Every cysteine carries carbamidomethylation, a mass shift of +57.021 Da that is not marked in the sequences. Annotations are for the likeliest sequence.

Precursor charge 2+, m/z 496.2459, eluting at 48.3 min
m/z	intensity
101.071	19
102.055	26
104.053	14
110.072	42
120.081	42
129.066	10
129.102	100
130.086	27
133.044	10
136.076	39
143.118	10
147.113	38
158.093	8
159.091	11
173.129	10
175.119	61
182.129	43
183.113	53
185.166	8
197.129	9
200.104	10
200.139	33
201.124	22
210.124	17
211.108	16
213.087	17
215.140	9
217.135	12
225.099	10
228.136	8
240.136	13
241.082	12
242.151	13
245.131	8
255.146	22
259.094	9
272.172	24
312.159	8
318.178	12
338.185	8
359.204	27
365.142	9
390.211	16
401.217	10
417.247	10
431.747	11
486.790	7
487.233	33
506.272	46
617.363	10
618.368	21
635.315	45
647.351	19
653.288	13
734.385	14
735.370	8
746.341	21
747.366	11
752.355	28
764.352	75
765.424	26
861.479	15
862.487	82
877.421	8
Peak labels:
101.071	a1
102.055	imm(E)
120.081	imm(F)
158.093	y1-NH3
175.119	y1
200.139	a2
210.124	b2-H2O
211.108	b2-NH3
228.136	b2
255.146	y2-NH3
272.172	y2
359.204	y3
506.272	y4
635.315	y5
746.341	y6-H2O
764.352	y6
Candidates, best first: {"QVEEFSPR": "very strong, 99%"}
Formula: C43H66N12O15 | Theoretical neutral mass: 990.4771 Da | Matched intensity: 34% | Observed mass: 990.477 Da | Order not fixed by the main ion series: Q1-V2

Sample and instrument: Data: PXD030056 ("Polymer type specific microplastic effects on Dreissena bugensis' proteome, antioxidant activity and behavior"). Organism: Dreissena rostriformis bugensis. Digested with trypsin. Data acquired on Q Exactive HF-X.